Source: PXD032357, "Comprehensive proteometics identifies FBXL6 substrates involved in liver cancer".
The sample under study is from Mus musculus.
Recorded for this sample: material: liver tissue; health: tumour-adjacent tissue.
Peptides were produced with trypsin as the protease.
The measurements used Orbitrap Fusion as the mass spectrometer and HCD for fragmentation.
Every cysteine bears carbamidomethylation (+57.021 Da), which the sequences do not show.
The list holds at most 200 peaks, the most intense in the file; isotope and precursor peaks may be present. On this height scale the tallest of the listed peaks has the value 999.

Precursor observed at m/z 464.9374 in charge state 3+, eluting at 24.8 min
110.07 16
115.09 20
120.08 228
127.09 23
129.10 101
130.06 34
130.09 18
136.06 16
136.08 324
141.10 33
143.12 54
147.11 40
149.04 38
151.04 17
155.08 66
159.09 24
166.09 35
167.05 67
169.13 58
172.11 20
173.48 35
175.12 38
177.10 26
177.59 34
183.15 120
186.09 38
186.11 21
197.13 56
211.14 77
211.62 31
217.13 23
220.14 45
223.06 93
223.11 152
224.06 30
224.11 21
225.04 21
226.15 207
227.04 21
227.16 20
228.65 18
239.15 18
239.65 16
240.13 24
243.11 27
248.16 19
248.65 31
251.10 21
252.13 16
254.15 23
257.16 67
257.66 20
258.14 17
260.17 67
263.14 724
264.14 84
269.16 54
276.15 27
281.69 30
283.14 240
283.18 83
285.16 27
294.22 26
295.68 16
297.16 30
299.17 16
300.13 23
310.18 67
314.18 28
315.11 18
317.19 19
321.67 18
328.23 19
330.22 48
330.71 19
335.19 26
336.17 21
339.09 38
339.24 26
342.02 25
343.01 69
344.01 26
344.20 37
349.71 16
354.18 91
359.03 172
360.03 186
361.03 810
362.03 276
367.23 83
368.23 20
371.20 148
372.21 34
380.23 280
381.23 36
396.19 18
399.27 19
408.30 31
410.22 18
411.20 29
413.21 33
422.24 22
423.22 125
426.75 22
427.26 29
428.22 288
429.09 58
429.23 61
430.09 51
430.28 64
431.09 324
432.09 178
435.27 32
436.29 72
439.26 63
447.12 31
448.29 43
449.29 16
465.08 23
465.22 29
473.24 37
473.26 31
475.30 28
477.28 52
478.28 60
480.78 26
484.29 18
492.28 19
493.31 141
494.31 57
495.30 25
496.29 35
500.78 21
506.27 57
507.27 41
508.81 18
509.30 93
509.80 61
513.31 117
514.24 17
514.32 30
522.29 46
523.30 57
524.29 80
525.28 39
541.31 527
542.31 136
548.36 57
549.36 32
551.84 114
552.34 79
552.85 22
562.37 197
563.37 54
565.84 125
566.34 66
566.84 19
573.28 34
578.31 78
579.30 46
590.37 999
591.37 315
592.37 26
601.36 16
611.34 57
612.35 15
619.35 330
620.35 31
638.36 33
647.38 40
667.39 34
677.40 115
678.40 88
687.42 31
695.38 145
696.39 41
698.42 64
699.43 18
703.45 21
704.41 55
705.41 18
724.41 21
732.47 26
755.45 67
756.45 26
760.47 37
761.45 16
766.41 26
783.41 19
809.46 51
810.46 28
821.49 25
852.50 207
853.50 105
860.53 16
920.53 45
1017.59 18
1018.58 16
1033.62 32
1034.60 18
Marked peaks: 166.09 y1; 263.14 y2; 698.42 y6; 349.71 y6(2+); 755.45 y7; 852.50 y8; 426.75 y8(2+); 371.20 b2; 186.11 b2(2+); 428.22 b3; 541.31 b4; 638.36 b5; 695.38 b6; 920.53 b8; 1017.59 b9; 509.30 b9(2+); 565.84 b10(2+); 354.18 b2-NH3; 177.10 b2-H2O(2+); 177.59 b2-NH3(2+); 410.22 b3-H2O; 411.20 b3-NH3; 523.30 b4-H2O; 524.29 b4-NH3; 500.78 b9-NH3(2+); 513.31 a4; 667.39 a6; 252.13 int PGP; 283.18 int GPK; 299.17 int QGI; 339.24 int KPL; 380.23 int PGPK; 436.29 int PKPL; 477.28 int PGPKP; 590.37 int PGPKPL; 120.08 F immonium; 264.14 y2 13C; 372.21 b2 13C; 381.23 int PGPK 13C; 429.23 b3 13C; 509.80 b9(2+) 13C; 514.32 a4 13C; 542.31 b4 13C; 566.34 b10(2+) 13C; 566.84 b10(2+) 13C2; 591.37 int PGPKPL 13C; 592.37 int PGPKPL 13C2; 696.39 b6 13C; 699.43 y6 13C; 756.45 y7 13C; 853.50 y8 13C; 1018.58 b9 13C
Best hit: K[GG]QGIPGPKPLPF - 0.99
Formula: C66H105N17O16 | Mass error: -1.5 ppm | Bonds covered: 9 of 11 | Termini: one end was not made by the enzyme | Order taken from the database: K1-Q2, P7-K8